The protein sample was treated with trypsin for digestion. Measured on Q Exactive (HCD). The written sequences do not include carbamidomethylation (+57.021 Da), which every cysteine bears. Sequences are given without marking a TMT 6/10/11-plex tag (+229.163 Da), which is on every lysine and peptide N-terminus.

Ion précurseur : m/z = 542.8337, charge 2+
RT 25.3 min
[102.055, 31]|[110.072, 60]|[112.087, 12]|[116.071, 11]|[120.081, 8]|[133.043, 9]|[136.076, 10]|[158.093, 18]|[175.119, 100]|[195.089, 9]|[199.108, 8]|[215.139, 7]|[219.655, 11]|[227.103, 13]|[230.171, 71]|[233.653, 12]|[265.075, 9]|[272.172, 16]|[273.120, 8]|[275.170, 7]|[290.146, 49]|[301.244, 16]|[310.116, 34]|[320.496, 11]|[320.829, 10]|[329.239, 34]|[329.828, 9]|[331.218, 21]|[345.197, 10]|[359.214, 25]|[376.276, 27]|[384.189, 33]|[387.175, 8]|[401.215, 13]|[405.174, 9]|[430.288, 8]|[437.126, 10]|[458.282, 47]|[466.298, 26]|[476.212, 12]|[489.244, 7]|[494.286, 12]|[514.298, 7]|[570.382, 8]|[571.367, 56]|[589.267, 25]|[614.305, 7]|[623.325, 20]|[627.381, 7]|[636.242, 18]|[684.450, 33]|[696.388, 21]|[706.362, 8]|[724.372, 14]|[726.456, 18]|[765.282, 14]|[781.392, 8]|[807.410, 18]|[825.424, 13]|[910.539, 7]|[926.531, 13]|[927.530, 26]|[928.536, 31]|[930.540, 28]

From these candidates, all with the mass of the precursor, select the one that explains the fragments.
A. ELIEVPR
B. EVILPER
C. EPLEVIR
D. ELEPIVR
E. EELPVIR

Answer: B
Per candidate, the matched b and y ions number 5 for A, 10 for B, 4 for C, 4 for D and 4 for E.

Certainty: very likely
Other contenders: EVIIPER [long shot]
Matched peaks for the leading candidate:
102.06 Imm-E
112.09 Imm-R-17
158.09 y1-17
175.12 y1
230.17 intact tag
331.22 a1
359.21 b1
384.19 y3-17
401.22 y3
430.29 a2
458.28 b2
514.30 y4
571.37 b3
627.38 y5
684.45 b4
726.46 y6
910.54 b6